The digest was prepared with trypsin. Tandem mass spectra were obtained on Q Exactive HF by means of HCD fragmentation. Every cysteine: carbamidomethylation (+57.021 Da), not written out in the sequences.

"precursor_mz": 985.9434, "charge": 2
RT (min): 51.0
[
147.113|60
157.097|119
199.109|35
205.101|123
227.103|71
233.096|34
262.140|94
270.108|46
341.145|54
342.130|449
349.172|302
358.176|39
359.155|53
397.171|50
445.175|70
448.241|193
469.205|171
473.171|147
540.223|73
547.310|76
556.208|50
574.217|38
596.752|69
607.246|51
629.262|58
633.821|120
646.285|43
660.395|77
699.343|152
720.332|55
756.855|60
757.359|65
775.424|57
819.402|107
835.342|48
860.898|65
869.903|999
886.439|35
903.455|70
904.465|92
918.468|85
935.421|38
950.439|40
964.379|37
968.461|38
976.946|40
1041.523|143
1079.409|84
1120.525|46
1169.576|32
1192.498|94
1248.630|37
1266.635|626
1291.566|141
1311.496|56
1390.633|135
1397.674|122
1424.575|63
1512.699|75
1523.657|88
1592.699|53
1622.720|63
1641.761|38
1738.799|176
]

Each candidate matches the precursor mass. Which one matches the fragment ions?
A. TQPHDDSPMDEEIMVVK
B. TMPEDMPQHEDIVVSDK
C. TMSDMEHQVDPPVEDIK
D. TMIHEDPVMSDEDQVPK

TMPEDMPQHEDIVVSDK, option B. Tally of matched b and y ions: 2 for A, 25 for B, 5 for C and 5 for D.

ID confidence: 0.99
Marked peaks:
  147.11 y1
  199.11 int. PE-28
  205.10 a2
  227.10 int. PE
  233.10 b2
  262.14 y2
  342.13 int. PED
  349.17 y3
  448.24 y4
  473.17 int. MPED
  547.31 y5
  556.21 b5-18
  574.22 b5
  607.25 int. PQHED
  633.82 y11(2+)
  660.40 y6
  699.34 y12(2+)
  720.33 int. PQHEDI
  756.86 y13(2+)
  757.36 y13(2+) iso1
  775.42 y7
  860.90 y15-18(2+)
  869.90 y15(2+)
  904.47 y8
  935.42 y16(2+)
  976.95 p-18(2+)
  1041.52 y9
  1169.58 y10
  1248.63 y11-18
  1266.64 y11
  1311.50 b11
  1397.67 y12
  1424.58 b12
  1512.70 y13
  1523.66 b13
  1622.72 b14
  1738.80 y15